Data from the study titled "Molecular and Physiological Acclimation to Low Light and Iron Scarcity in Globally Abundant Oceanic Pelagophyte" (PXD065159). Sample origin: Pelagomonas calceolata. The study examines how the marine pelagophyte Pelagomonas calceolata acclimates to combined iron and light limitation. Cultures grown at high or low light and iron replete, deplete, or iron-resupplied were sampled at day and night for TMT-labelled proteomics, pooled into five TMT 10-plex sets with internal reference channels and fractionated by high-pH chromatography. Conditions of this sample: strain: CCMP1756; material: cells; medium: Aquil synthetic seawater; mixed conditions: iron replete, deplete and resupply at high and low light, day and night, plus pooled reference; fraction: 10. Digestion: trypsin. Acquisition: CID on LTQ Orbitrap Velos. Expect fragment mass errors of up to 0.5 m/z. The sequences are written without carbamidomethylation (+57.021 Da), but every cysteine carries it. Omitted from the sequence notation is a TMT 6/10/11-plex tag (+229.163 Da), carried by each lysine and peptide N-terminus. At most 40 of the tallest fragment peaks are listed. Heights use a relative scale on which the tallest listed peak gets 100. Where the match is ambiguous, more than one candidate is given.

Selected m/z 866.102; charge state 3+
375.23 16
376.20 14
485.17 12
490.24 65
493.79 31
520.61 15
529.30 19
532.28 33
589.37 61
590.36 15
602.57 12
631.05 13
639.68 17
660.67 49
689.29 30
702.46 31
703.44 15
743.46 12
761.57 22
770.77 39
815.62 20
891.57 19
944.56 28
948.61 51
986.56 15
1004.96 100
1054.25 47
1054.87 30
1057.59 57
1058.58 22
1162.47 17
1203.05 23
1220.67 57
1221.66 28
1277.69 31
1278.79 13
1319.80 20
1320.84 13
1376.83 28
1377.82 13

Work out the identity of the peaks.
y3 +TVR: 375.23
y4 +D: 490.24
y5 +V: 589.37
y6 +L: 702.46
y7 +L: 815.62
y8 +E: 944.56
y11 +PFM: 1319.80
y11++: 660.67
y12 +G: 1376.83
y12++: 689.29
y13++ +Y: 770.77
b3 +NST: 532.28
b5 +PN: 743.46
b7 +NE: 986.56
b7++: 493.79
b8 +A: 1057.59
b9 +Y: 1220.67
b10 +G: 1277.69
b10++: 639.68
b14++: 891.57
b16++ +LL: 1004.96
b17++ +V: 1054.25
b19++ +DT: 1162.47
b12++ or y13-H2O++: 761.57
y5 isotope: 590.36
y6 isotope: 703.44
b9 isotope: 1221.66
b10 isotope: 1278.79
y11 isotope: 1320.84
y12 isotope: 1377.82

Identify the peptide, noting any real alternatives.
NSTPNNEAYGPFMELLVDTVR
Chance of being right: 99%

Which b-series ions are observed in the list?
b3, b5, b7, b8, b9, b10, b14, b16, b17 and b19.

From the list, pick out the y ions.
y3, y4, y5, y6, y7, y8, y11, y12 and y13.

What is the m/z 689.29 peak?
For m/z 689.29, the assignment is y12++: the last 12 residues (GPFMELLVDTVR), charge 2+.

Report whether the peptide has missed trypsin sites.
None were missed.